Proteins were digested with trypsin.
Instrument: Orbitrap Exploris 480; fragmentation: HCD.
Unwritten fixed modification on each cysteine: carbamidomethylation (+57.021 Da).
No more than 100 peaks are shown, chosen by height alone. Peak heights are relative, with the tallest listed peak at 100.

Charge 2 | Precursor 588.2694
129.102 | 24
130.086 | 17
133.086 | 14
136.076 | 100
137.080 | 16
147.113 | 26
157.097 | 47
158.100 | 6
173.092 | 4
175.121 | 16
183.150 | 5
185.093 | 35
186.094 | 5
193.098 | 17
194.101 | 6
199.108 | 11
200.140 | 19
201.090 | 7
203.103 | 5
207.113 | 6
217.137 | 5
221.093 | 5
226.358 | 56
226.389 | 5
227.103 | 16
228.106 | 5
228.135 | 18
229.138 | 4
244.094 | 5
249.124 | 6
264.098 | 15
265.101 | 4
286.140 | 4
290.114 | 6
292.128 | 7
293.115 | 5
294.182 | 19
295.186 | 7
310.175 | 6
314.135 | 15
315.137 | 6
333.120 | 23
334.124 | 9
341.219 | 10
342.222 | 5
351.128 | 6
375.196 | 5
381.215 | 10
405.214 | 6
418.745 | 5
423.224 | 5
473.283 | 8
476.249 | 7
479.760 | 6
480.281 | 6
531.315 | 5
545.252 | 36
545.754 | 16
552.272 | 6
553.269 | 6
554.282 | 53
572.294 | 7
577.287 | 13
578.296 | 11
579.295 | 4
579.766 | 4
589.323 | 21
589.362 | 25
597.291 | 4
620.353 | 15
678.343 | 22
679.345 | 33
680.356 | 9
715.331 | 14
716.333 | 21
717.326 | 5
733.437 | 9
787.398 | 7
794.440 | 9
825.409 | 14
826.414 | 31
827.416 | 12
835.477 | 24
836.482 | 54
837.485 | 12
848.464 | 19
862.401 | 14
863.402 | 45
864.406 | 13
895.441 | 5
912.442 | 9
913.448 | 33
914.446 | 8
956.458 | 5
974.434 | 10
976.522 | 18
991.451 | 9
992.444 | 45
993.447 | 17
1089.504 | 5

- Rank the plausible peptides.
  SPEFYEEFK
Assignment confidence: 99%
Other contenders: none close

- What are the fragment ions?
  {"129.102": "y1-H2O", "130.086": "y1-NH3", "136.076": "Imm-Y", "137.080": "Imm-Y 13C", "147.113": "y1", "157.097": "a2", "158.100": "a2 13C", "185.093": "b2", "186.094": "b2 13C", "286.140": "a3", "294.182": "y2", "295.186": "y2 13C", "314.135": "b3", "315.137": "b3 13C", "405.214": "y3-H2O", "423.224": "y3", "552.272": "y4", "715.331": "y5", "862.401": "y6", "991.451": "y7"}

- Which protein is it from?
  Dedicator of cytokinesis protein 6 (DOCK6, Q96HP0), residues 612 to 620.

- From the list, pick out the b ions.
  b2 and b3.